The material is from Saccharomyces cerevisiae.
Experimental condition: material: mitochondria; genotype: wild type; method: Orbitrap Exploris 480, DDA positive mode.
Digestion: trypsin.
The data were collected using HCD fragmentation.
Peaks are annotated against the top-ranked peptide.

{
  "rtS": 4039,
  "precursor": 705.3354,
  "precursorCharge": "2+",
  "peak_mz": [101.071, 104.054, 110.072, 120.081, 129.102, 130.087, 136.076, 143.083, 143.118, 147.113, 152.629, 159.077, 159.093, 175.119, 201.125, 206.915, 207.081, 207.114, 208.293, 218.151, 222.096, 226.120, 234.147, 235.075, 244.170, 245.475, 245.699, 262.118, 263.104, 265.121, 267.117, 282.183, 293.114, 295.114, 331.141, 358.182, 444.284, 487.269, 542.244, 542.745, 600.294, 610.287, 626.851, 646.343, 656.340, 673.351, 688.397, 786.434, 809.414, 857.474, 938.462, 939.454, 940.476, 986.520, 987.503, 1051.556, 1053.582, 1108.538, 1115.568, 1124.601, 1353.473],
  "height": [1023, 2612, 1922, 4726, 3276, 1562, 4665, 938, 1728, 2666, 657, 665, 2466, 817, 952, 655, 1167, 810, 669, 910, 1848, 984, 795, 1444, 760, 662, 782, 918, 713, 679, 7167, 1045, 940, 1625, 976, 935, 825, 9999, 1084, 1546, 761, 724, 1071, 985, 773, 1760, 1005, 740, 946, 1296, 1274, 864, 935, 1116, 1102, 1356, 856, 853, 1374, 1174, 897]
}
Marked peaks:
147.113	y1
487.269	y4
673.351	y5
786.434	y6
857.474	y7
986.520	y8
1115.568	y9
295.114	b2
129.102	y1-H2O
130.087	y1-NH3
267.117	a2
265.121	YE-CO internal
293.114	YE internal
104.054	immonium M
136.076	immonium Y
159.093	immonium W
Candidate peptides: {"MYEEALWPGWK": "very high"}
Mods: none; Elemental formula: C68H92N14O17S; Intensity explained: 48%; Backbone bonds with an ion: 7 of 10; From protein: Flavohemoprotein (YHB1, P39676); Location: 140-150; Species: Saccharomyces cerevisiae; Observed mass: 1408.656 Da; Residues whose order the peaks leave open: M1-Y2, P8-W10